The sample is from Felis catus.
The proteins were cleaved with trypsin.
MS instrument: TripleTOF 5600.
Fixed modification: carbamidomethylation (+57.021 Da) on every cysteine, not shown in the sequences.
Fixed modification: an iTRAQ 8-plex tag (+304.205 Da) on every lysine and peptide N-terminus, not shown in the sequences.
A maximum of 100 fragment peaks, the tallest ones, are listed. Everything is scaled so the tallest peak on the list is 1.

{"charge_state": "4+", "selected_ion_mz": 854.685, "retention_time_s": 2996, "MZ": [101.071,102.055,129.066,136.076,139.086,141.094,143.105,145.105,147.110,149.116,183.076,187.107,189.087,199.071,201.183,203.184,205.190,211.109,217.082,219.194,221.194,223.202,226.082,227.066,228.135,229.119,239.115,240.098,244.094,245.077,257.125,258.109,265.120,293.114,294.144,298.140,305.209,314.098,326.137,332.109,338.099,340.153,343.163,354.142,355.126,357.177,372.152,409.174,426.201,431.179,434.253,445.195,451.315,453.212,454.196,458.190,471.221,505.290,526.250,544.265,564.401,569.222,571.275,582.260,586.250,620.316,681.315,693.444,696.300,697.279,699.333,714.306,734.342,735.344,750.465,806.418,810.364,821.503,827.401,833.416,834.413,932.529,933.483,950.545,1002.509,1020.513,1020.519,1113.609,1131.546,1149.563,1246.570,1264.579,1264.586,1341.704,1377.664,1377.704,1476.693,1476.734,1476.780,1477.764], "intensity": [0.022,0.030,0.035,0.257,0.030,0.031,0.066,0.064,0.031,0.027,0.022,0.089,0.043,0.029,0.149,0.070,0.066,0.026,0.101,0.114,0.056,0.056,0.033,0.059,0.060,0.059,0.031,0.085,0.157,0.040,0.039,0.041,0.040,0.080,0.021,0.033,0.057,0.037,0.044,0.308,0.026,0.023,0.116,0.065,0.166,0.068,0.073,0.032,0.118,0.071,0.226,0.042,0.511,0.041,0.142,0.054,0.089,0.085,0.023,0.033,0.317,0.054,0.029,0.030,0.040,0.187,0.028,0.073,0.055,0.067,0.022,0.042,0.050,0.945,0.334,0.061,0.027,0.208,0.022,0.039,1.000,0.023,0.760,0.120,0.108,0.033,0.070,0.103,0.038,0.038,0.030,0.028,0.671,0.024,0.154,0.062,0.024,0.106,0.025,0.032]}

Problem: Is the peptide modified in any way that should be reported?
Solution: No, there is none to report.

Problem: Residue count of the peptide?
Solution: Its length is 25 residues.

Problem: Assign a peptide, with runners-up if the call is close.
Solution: EADDVVSEDLVQQDVQDLYEAGELK
Certainty: confident
Other possibilities: none found

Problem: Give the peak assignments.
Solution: 834.413: b5 | 735.344: b4 | 933.483: b6 | 1264.586: b9 | 451.315: y1 | 750.465: y4 | 564.401: y2 | 332.109: int. SED | 136.076: immonium Y | 434.253: b1 | 821.503: y5 | 620.316: b3 | 244.094: int. QD | 1377.664: b10 | 950.545: y6 | 343.163: int. QDV | 1002.509: b7-18 | 1476.734: b11 | 1113.609: y7 | 217.082: int. SE | 187.107: int. VS | 471.221: int. VQQD | 240.098: int. EAG-18 | 505.290: b2 | 293.114: int. YE | 372.152: int. QQD | 693.444: y3 | 431.179: int. VSED | 357.177: int. QDL | 806.418: a5 | 228.135: int. VQ | 229.119: int. DL | 227.066: int. ED-18 | 305.209: intact tag | 458.190: int. DVQD | 189.087: int. SE-28 | 445.195: int. SEDL | 258.109: int. EAG | 265.120: int. YE-28 | 245.077: int. ED | 257.125: int. QQ | 1131.546: b8-18 | 1149.563: b8 | 314.098: int. SED-18 | 129.066: int. AG | 1020.513: b7 | 102.055: immonium E | 1246.570: b9-18 | 199.071: int. SE-18 | 932.529: y6-18 | 101.071: immonium Q

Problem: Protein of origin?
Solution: Annexin (ANXA6, A0ABI7Y8N5), residues 234 to 258.